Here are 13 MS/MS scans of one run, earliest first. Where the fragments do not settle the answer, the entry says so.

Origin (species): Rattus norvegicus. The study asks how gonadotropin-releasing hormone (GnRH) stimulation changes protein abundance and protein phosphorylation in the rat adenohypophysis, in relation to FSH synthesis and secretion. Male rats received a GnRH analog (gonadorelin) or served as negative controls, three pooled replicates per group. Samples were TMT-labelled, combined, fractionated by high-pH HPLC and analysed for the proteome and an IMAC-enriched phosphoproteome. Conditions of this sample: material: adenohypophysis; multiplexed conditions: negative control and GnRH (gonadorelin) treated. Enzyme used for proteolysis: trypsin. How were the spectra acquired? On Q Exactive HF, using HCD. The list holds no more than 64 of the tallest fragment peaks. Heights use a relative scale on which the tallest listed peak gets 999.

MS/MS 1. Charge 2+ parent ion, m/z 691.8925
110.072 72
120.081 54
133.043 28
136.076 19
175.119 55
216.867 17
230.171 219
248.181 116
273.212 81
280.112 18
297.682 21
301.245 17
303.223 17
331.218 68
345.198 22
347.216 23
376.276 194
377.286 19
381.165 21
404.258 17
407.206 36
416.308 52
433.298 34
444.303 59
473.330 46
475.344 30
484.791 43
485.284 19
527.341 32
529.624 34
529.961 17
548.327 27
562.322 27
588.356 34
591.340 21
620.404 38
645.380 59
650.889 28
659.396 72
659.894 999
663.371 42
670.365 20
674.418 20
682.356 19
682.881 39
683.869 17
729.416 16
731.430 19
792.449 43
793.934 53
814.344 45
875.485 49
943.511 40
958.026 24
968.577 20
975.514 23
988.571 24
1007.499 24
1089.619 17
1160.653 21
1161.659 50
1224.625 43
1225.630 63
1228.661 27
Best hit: [+229.1629]-TIM[+15.9949]FGPDK[+229.1629] (99%)
Formula: C57[13C]8H105N11[15N]2O17S
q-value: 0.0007
Peaks accounted for: 120.081 immonium F, 230.171 tag ion, 303.223 a1, 331.218 b1, 376.276 y1, 416.308 a2, 444.303 b2, 527.341 b3-CH4SO, 588.356 y3, 591.340 b3, 645.380 y4, 659.894 precursor-CH4SO++, 682.881 precursor-H2O++, 731.430 b5-CH4SO, 792.449 y5, 875.485 y6-CH4SO, 943.511 b7-CH4SO, 988.571 y7-CH4SO, 1007.499 b7

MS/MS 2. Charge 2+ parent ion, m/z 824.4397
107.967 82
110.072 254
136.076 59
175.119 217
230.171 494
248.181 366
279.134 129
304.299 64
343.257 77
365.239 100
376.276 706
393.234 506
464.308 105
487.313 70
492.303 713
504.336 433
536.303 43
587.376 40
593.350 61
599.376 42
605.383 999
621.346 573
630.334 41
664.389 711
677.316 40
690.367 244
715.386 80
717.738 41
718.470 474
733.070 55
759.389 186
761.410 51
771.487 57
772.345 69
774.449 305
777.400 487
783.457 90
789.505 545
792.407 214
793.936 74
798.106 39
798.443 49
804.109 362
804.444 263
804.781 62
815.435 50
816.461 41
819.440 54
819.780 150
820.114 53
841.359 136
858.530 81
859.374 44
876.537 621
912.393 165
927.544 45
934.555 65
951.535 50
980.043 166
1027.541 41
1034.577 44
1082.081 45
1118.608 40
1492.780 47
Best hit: [+229.1629]-YVEC[+47.9847]SALTQK[+229.1629] (90%)
Formula: C65[13C]8H120N14[15N]2O24S
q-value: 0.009
Peaks accounted for: 136.076 immonium Y, 230.171 tag ion, 365.239 a1, 376.276 y1, 393.234 b1, 464.308 a2, 487.313 y2-NH3, 492.303 b2, 504.336 y2, 587.376 y3-H2O, 593.350 a3, 605.383 y3, 621.346 b3, 718.470 y4, 771.487 y5-H2O, 772.345 b4, 789.505 y5, 815.435 precursor-H2O++, 841.359 b5-H2O, 858.530 y6-H2O, 859.374 b5, 876.537 y6, 912.393 b6-H2O, 1027.541 y7

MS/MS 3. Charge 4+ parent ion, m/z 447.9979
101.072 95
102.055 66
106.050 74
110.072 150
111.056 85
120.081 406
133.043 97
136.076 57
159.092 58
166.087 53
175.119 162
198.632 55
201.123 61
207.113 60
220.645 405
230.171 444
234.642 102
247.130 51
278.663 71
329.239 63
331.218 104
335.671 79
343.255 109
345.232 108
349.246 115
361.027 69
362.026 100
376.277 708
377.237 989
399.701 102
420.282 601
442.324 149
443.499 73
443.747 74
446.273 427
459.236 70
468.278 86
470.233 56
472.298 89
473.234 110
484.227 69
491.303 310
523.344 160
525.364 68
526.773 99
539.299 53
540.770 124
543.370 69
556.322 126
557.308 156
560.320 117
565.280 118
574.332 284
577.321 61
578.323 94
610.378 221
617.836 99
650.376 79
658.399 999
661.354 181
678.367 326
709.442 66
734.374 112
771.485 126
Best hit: no confident match

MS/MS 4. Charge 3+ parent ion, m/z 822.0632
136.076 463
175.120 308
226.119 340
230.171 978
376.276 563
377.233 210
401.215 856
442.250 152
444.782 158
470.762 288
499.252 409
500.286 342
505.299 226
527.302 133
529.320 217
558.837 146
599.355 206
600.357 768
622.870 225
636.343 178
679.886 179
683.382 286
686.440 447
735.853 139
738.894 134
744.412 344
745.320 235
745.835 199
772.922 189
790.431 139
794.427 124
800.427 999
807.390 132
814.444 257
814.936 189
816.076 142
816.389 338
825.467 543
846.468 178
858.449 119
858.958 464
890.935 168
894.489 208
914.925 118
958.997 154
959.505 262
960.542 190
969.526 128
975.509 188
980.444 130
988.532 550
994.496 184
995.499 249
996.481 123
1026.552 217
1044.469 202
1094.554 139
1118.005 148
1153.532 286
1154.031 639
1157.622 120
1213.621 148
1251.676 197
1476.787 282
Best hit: [+229.1629]-FQMTQEVVC[+57.0215]DEC[+57.0215]PNVK[+229.1629] + a sodium ion in place of a proton (+21.982 Da) (site open) (90%)
Protein's organism: Rattus norvegicus
Peaks accounted for: 230.171 tag ion, 376.276 y1, 377.233 b1, 499.252 y6++, 505.299 b2, 636.343 b3, 686.440 y4, 735.853 y10++, 816.389 precursor-NH3+++, 846.468 y5, 914.925 y13++, 980.444 y14++, 994.496 b6, 1044.469 y15++

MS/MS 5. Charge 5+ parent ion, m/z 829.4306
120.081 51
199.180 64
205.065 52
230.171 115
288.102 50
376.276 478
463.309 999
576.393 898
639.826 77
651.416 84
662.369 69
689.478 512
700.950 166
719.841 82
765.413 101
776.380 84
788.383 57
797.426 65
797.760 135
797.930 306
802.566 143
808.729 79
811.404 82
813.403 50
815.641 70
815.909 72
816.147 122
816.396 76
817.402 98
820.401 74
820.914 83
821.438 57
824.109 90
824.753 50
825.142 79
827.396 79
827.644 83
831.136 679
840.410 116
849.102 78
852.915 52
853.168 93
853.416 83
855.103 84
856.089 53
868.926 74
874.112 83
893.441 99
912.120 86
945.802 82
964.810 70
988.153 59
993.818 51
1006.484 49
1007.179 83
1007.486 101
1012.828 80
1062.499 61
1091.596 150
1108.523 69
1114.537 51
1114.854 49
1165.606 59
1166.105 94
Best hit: unknown

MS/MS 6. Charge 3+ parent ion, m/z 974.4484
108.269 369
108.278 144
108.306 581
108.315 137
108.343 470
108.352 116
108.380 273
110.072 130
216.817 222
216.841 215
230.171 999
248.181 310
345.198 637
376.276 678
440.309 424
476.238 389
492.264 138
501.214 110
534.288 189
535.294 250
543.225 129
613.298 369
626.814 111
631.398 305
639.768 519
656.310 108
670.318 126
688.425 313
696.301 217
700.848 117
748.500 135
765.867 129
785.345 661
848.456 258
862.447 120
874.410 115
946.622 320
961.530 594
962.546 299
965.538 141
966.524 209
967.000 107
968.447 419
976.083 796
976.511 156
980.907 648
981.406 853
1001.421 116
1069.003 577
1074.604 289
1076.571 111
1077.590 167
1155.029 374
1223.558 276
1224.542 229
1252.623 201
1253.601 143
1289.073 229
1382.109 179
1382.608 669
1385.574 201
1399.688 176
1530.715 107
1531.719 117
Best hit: [+229.1629]-DMHGDSEYNIMFGPDIC[+57.0215]GPGTK[+229.1629] plus a sodium ion in place of a proton (+21.982 Da), site not determined (90%)
Protein's organism: Rattus norvegicus
Peaks accounted for: 110.072 immonium H, 230.171 tag ion, 345.198 b1, 376.276 y1, 476.238 b2, 501.214 b7++, 613.298 b3, 626.814 y10++, 631.398 y4, 639.768 b9++, 670.318 b4, 688.425 y5, 765.867 y12++, 785.345 b5, 848.456 y6, 961.530 y7, 968.447 precursor-H2O+++, 980.907 b15++, 981.406 b15++ isotope, 1001.421 b7, 1069.003 y17++, 1155.029 y19++, 1223.558 y20++, 1252.623 y10, 1289.073 y21++, 1399.688 y11, 1530.715 y12, 1531.719 y12 isotope

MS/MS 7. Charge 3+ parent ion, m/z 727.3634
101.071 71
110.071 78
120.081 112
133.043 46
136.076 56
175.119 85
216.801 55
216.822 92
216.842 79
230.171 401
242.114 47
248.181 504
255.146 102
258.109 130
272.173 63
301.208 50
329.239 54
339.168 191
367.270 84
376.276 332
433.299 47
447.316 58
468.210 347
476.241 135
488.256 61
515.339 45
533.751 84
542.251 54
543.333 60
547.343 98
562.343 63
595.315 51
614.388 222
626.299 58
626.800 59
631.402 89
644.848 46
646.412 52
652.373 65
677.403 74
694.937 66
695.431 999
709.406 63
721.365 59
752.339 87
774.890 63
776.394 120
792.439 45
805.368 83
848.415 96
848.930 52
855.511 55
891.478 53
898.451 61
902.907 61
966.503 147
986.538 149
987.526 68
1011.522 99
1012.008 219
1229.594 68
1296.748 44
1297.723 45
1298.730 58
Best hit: no reliable match

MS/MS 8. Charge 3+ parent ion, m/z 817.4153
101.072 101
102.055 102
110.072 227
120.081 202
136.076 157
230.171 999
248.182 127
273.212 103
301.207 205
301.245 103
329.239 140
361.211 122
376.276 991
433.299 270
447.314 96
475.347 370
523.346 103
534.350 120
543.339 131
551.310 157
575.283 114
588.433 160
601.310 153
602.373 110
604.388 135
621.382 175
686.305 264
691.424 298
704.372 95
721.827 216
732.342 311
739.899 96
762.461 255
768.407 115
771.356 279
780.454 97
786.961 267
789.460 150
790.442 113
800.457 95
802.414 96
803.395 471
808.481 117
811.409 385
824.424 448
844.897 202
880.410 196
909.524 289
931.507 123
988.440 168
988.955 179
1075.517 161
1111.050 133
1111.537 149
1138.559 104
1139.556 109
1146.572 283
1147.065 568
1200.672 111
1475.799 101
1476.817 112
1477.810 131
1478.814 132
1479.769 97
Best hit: [+229.1629]-ANC[+57.0215]IDSTASAEAVFASEVK[+229.1629] plus a sodium ion in place of a proton (+21.982 Da), site not determined (90%)
Peaks accounted for: 102.055 immonium E, 120.081 immonium F, 230.171 tag ion, 273.212 a1, 301.207 b1, 376.276 y1, 475.347 y2, 575.283 b3, 604.388 y3, 691.424 y4, 762.461 y5, 803.395 b5, 811.409 precursor-H2O+++, 824.424 y14++, 909.524 y6, 1075.517 y18++

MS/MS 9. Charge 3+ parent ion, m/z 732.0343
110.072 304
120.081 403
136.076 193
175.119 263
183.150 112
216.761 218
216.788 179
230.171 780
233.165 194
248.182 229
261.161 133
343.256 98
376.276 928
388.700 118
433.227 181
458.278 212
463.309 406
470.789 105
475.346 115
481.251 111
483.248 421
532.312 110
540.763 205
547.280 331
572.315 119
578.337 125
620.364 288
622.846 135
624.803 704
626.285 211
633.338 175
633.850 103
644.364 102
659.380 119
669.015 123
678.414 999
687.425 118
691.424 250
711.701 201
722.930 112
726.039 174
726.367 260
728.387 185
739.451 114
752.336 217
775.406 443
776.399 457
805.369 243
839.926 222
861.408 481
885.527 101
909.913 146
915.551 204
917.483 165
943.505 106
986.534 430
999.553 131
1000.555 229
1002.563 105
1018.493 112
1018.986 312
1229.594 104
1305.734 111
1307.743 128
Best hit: unassigned

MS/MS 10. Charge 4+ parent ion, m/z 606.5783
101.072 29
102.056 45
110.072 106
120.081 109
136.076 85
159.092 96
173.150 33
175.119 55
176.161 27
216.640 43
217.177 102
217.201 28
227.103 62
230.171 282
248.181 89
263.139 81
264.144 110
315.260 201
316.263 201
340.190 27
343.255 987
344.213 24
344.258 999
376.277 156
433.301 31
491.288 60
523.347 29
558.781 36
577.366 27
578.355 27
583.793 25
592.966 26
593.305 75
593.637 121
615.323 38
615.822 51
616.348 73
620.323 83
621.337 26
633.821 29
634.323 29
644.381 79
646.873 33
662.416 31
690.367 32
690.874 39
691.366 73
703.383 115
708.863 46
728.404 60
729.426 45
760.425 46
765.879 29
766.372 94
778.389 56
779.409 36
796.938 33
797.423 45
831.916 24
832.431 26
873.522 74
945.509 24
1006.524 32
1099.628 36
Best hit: no confident match

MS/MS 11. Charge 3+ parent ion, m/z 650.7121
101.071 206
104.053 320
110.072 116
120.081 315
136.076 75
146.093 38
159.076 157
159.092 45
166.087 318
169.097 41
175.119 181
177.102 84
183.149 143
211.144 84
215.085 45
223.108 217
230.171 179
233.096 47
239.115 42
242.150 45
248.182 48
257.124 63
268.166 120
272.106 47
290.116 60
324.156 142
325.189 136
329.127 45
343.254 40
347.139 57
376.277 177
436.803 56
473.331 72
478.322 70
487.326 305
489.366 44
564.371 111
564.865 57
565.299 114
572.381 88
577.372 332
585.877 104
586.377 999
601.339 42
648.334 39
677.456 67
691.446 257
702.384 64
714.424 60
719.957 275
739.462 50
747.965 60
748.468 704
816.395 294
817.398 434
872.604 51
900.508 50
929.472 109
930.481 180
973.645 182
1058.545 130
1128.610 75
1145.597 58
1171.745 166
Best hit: [+229.1629]-K[+229.1629]LTATPTPLGGMTGF (99%)
Formula: C83[13C]8H150N18[15N]2O24S
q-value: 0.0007
Peaks accounted for: 104.053 immonium M, 120.081 immonium F, 159.076 internal TG, 166.087 y1, 183.149 internal PL-CO, 211.144 internal PL, 215.085 internal MT-H2O, 223.108 y2, 230.171 tag ion, 233.096 internal MT, 268.166 internal PLG, 272.106 internal GMT-H2O, 290.116 internal GMT, 324.156 y3, 325.189 internal PLGG, 347.139 internal GGMT, 436.803 b4++, 478.322 b5-H2O++, 487.326 b5++, 577.372 b7-H2O++, 586.377 b7++, 691.446 b9++, 719.957 b10++, 739.462 b11-H2O++, 748.468 b11++, 872.604 b4, 973.645 b5, 1171.745 b7

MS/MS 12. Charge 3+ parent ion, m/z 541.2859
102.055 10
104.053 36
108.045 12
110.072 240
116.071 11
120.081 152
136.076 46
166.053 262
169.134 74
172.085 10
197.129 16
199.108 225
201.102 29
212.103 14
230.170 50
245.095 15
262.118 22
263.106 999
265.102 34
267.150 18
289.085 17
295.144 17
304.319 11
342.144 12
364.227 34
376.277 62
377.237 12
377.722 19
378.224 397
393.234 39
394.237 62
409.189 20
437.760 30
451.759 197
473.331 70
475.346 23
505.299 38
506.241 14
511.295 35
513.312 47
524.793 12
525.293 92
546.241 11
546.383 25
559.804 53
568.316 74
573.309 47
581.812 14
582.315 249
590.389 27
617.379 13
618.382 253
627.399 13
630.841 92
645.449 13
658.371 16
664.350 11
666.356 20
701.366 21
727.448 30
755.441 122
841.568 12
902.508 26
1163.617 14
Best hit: [+229.1629]-FAGLHFFNPVPM[+15.9949] (98%)
Formula: C76[13C]4H113N16[15N]O17S
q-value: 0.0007
Peaks accounted for: 102.055 y1-CH4SO, 104.053 immonium M, 110.072 immonium H, 120.081 immonium F, 166.053 y1, 169.134 internal PV-CO, 197.129 internal PV, 199.108 y2-CH4SO, 212.103 internal NP, 230.170 tag ion, 245.095 y2-H2O, 262.118 internal FN, 263.106 y2, 267.150 internal FF-CO, 295.144 internal FF, 377.237 b1, 378.224 b5++, 409.189 internal FFN, 451.759 b6++, 505.299 b3, 506.241 internal FFNP, 525.293 b7++, 573.309 b8-H2O++, 582.315 b8++, 590.389 a4, 618.382 b4, 630.841 b9++, 727.448 a5, 755.441 b5, 902.508 b6, 1163.617 b8

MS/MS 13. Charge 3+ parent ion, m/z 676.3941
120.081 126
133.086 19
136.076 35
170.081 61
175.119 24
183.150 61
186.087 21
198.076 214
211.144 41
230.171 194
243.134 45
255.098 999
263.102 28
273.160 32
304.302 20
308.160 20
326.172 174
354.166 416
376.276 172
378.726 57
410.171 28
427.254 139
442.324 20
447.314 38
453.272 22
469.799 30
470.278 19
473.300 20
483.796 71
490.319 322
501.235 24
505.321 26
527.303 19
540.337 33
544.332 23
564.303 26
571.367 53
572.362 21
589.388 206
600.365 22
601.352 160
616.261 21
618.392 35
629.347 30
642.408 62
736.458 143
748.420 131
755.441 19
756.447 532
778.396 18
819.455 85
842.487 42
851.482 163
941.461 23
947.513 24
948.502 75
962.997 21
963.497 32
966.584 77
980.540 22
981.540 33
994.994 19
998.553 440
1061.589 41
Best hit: [+229.1629]-IVEANPLLEAFGN[-17.0265]AK[+229.1629] (75%)
Peaks accounted for: 120.081 immonium F, 230.171 tag ion, 376.276 y1, 427.254 internal LLEA, 442.324 b2, 447.314 y2, 453.272 internal PLLE, 527.303 y3-NH3, 544.332 y3, 571.367 b3, 601.352 y4, 642.408 b4, 748.420 y5, 756.447 b5, 819.455 y6, 948.502 y7, 966.584 b7, 1061.589 y8